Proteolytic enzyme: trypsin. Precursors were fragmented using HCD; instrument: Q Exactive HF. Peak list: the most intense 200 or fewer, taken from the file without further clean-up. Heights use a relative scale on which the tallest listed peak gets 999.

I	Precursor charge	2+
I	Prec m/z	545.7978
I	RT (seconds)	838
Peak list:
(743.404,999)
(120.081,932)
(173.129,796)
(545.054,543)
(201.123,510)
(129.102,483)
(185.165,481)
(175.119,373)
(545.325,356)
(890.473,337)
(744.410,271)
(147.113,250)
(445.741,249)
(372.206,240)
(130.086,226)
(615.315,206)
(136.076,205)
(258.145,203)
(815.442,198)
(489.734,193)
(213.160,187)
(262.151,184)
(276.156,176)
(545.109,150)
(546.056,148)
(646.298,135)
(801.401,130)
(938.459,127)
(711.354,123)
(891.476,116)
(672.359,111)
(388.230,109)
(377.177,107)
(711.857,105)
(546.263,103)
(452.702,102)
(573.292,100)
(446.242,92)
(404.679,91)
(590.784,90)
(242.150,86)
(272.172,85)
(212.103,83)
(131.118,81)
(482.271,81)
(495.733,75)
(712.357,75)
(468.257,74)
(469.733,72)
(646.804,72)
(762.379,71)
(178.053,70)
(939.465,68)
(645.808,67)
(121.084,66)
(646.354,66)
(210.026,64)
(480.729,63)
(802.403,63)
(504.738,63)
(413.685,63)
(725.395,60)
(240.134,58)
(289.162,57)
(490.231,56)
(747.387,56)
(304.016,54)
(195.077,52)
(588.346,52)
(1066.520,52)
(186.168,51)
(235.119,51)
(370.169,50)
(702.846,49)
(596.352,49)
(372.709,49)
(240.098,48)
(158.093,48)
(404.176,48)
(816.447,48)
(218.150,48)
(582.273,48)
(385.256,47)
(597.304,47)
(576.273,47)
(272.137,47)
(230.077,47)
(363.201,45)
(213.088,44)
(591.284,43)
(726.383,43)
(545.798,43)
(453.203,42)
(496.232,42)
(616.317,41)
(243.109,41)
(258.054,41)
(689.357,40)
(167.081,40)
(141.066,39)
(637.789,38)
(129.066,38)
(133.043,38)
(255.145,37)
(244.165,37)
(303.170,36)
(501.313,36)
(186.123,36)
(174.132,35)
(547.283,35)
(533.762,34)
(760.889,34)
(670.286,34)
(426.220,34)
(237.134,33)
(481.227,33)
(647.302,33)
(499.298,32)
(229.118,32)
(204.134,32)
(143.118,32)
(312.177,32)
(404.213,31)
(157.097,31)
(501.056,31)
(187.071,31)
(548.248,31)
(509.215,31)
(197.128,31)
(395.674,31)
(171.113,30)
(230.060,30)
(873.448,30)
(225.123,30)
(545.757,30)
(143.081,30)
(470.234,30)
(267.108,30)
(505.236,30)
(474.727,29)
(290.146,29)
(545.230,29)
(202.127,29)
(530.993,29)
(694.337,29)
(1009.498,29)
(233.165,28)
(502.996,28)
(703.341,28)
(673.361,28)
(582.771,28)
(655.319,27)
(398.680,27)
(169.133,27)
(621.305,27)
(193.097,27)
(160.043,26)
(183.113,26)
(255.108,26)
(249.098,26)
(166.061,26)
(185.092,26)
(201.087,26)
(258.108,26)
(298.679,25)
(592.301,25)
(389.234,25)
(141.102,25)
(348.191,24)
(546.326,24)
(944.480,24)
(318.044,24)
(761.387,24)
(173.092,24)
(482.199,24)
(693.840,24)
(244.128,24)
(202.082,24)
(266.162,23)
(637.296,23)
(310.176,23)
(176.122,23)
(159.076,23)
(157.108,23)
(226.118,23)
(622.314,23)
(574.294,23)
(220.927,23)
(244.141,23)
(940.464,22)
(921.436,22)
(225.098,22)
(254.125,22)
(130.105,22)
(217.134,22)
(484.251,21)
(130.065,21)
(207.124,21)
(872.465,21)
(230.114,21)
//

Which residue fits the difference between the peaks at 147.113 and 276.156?
It works out to 129.043, which fits glutamate (E) (residue mass 129.043).

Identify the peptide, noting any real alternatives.
SLFPVRDEK
Chance of being right: 0.99

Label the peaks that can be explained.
{"147.113": "y1", "276.156": "y2", "646.354": "y5", "743.404": "y6", "372.206": "y6^2", "890.473": "y7", "445.741": "y7^2", "201.123": "b2", "348.191": "b3", "815.442": "b7", "944.480": "b8", "129.102": "y1-H2O", "130.086": "y1-NH3", "258.145": "y2-H2O", "725.395": "y6-H2O", "726.383": "y6-NH3", "363.201": "y6-H2O^2", "872.465": "y7-H2O", "873.448": "y7-NH3", "183.113": "b2-H2O", "173.129": "a2", "545.798": "precursor^2", "169.133": "PV-CO internal", "197.128": "PV internal", "244.141": "RD-CO internal", "272.137": "RD internal", "468.257": "PVRD internal", "120.081": "Imm-F", "121.084": "Imm-F M+1", "130.105": "y1-H2O M+1", "174.132": "a2 M+1", "202.127": "b2 M+1", "372.709": "y6^2 M+1", "446.242": "y7^2 M+1", "744.410": "y6 M+1", "816.447": "b7 M+1", "891.476": "y7 M+1"}
Probable second peptide in the scan: IVLQNGAHEVFNHR, charge 3, m/z 545.29; its peaks: y1 175.119, b2 213.160, y2 312.177, y3 426.220, y4 573.292, y5 672.359, y6 801.401, y7 938.459, y8 1009.498, y9 1066.520